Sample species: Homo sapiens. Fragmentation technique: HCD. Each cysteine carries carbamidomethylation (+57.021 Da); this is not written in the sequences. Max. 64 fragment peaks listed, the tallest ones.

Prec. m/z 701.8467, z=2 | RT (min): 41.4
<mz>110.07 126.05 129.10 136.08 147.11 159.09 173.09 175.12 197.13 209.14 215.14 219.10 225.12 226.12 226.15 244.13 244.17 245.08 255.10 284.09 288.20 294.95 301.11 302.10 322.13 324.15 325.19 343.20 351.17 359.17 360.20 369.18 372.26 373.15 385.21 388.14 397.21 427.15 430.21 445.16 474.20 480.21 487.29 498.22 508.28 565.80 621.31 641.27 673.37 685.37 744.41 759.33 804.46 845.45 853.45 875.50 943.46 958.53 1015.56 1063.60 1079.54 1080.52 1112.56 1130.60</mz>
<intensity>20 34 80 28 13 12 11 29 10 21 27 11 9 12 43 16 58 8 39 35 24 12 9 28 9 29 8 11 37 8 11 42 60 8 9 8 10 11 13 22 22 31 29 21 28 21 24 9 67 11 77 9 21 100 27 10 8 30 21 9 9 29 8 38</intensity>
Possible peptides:
1. [Carbamyl]-TENGLTAWDKPK | 0.90
Mods: carbamylation on the N-terminus
Chemical formula: C61H95N17O21
Explained intensity: 46%
Backbone bonds with an ion: 9 of 11
Protein's organism: Homo sapiens
Order not shown by the fragments: T1-N3
Peak identities: 147.11 = y1, 244.17 = y2, 372.26 = y3, 487.29 = y4, 673.37 = y5, 744.41 = y6, 845.45 = y7, 958.53 = y8, 1015.56 = y9, 508.28 = y9²⁺, 129.10 = y1-H2O, 226.15 = y2-H2O, 1112.56 = y10-NH3, 621.31 = y11-NH3²⁺, 301.11 = int. ENG, 359.17 = int. TAW, 373.15 = int. AWD, 430.21 = int. WDK, 474.20 = int. TAWD, 159.09 = imm(W)